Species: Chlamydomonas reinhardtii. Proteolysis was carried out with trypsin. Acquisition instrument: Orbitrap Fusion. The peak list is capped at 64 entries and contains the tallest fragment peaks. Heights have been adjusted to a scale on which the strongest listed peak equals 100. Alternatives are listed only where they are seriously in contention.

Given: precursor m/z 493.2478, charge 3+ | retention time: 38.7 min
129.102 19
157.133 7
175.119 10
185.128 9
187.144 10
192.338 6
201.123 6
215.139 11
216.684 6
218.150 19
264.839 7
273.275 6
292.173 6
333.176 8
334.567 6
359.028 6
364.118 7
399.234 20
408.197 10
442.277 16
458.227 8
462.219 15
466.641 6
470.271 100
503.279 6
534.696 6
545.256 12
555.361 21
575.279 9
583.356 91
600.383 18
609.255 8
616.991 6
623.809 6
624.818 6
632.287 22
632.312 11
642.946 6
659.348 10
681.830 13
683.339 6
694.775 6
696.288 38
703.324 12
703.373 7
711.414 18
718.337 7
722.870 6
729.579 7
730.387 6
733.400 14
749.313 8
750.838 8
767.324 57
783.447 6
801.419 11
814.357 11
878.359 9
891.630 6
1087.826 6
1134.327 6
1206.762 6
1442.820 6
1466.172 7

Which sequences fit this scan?
1. RLEALQASM(ox)EDAK, probability 0.99

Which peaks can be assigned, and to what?
129.10 [y1-18], 157.13 [internal-AL-28], 185.13 [internal-AL], 201.12 [y2-17], 218.15 [y2], 333.18 [y3], 364.12 [internal-SM(ox)E], 399.23 [b3], 442.28 [a4], 462.22 [y4], 470.27 [b4], 545.26 [y5-64], 555.36 [a5], 583.36 [b5], 609.26 [y5], 632.29 [y6-64], 696.29 [y6], 703.32 [y7-64], 711.41 [b6], 749.31 [y7-18], 767.32 [y7], 878.36 [y8-17]

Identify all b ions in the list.
b3, b4, b5 and b6.